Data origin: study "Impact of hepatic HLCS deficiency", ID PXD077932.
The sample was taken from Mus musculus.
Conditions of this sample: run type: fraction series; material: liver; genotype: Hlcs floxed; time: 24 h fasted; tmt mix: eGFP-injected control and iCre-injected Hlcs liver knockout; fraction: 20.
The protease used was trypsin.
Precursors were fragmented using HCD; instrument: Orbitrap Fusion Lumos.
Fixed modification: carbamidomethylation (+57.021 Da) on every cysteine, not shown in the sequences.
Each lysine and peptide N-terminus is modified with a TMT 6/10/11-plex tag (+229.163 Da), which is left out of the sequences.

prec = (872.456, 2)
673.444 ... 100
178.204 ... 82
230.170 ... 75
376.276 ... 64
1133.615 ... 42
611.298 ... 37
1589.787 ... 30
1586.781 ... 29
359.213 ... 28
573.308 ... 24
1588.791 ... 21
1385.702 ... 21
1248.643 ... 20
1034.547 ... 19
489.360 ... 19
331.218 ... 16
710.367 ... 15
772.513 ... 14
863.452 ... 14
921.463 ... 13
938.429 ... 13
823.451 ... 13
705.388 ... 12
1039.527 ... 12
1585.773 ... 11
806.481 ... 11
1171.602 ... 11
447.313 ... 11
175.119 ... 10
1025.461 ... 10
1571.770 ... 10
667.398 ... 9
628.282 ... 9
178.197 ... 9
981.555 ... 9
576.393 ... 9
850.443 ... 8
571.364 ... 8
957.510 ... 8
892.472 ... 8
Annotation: 175.119 [y1]; 705.388 [y6]; 921.463 [y8]; 1034.547 [y9]; 1133.615 [y10]; 1248.643 [y11]; 1385.702 [y12]; 359.213 [b1]; 611.298 [b3]; 710.367 [b4]; 823.451 [b5]; 1039.527 [b7]; 892.472 [b6-H2O]; 331.218 [a1]; 863.452 [p-H2O++]; 230.170 [intact tag]
Likeliest peptide: EHDVLSELQTSTR [confident]
Mods: only the fixed ones
Monoisotopic mass: 1742.9002 Da
Explained intensity: 40%
Bond coverage: 7 of 12
Species: Mus musculus
Measured neutral mass: 1742.897 Da
Stretches of unproven order: S6-E7, L8-T12